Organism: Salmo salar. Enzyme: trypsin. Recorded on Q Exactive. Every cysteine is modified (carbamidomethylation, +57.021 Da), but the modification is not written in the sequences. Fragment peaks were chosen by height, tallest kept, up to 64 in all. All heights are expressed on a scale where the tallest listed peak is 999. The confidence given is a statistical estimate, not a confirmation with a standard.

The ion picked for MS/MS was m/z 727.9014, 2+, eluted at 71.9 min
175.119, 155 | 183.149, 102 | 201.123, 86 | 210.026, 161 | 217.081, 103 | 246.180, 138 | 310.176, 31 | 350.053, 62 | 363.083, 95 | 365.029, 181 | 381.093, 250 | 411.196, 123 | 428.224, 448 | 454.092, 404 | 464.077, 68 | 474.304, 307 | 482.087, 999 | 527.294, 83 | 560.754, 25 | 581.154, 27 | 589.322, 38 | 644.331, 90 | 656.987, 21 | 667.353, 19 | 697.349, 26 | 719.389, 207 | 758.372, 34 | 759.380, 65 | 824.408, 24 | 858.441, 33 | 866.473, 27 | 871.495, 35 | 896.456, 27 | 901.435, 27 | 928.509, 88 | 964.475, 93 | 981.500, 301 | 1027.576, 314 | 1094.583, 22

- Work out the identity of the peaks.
  175.119: y1, 474.304: y4, 928.509: y8, 1027.576: y9, 428.224: b4, 527.294: b5, 866.473: b8, 981.500: b9, 1094.583: b10, 411.196: b4-NH3, 964.475: b9-NH3, 719.389: p-NH3²⁺

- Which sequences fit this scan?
  RVGDVPLEDIVSR
Reliability: 99%

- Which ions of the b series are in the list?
  b4, b5, b8, b9 and b10.

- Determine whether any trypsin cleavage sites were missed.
  1 found, after R1.